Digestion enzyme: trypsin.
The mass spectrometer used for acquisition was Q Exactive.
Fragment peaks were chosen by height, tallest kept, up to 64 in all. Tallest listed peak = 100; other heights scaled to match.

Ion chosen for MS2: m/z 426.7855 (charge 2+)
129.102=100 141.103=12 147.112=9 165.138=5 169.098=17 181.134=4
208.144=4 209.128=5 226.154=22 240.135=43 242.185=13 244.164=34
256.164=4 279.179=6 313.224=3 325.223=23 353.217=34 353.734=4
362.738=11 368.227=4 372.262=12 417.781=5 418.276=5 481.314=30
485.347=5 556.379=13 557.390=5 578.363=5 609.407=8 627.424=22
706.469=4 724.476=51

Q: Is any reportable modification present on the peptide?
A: None.

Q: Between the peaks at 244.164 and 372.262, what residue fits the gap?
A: A gap of 128.098 fits lysine (K), residue mass 128.095.

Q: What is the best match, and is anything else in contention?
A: KPAALKPK
Est. probability: 99%
Close rivals: n/a

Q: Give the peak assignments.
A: 147.112 = y1; 244.164 = y2; 372.262 = y3; 485.347 = y4; 556.379 = y5; 627.424 = y6; 724.476 = y7; 362.738 = y7++; 226.154 = b2; 368.227 = b4; 481.314 = b5; 609.407 = b6; 706.469 = b7; 353.734 = b7++; 129.102 = y1-H2O; 208.144 = b2-H2O; 209.128 = b2-NH3; 279.179 = b3-H2O; 417.781 = precursor-H2O++; 418.276 = precursor-NH3++; 141.103 = int. PA-CO; 169.098 = int. PA; 240.135 = int. PAA; 242.185 = int. LK; 256.164 = int. AAL; 313.224 = int. ALK; 353.217 = int. PAAL; 578.363 = int. PAALKP

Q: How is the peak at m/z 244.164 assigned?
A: m/z 244.164 is y2: the last 2 residues (PK), charge 1+.

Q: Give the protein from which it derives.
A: Microtubule-associated protein 1B (Map1b, P15205), residues 748 to 755.

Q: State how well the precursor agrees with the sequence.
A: The deviation from the calculated m/z of 426.7869 is -3.3 ppm.

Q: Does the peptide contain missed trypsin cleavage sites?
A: None.